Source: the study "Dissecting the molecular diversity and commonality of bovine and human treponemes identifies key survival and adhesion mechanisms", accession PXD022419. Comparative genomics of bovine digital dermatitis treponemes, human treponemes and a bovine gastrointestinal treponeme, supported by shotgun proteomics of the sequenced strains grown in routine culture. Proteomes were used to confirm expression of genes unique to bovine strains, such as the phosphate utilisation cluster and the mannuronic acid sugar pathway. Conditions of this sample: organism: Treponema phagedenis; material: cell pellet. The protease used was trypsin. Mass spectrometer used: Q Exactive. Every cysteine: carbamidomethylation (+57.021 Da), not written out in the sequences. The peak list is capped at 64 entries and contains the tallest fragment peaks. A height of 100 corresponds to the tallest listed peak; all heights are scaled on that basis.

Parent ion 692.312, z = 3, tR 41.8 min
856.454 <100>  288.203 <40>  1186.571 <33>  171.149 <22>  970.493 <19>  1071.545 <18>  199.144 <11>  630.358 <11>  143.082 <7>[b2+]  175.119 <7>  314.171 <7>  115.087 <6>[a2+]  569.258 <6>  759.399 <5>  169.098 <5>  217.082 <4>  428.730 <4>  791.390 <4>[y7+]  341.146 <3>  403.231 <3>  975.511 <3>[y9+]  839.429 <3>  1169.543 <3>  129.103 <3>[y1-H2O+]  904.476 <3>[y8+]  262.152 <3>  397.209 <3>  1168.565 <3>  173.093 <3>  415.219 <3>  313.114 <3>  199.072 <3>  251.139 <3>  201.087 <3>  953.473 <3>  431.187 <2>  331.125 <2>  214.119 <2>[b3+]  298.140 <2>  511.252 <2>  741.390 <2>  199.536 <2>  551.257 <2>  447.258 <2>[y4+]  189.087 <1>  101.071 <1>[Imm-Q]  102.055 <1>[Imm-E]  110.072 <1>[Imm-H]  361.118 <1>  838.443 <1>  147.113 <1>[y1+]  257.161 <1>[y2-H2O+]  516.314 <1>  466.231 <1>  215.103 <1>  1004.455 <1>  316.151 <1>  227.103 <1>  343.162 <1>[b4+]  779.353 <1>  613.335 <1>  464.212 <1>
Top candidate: AAAEACEMEHAISQETAQK
Probability correct: 90%
Lower-ranked matches: -
Calculated monoisotopic mass: 2073.9096 Da
Share of listed intensity explained: 10%
Bonds covered: 8 of 18
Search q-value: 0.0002
Order not fixed by the main ion series: A5-H10, S13-E15, T16-Q18
Likely interfering peptide: VVDTNPENIDIR (2+), giving y1+ 175.119, b2+ 199.144, y2+ 288.203, b3+ 314.171, y3+ 403.231, b4+ 415.219, y4+ 516.314, y5+ 630.358, y6+ 759.399, y7+ 856.454, y8+ 970.493, y9+ 1071.545, y10+ 1186.571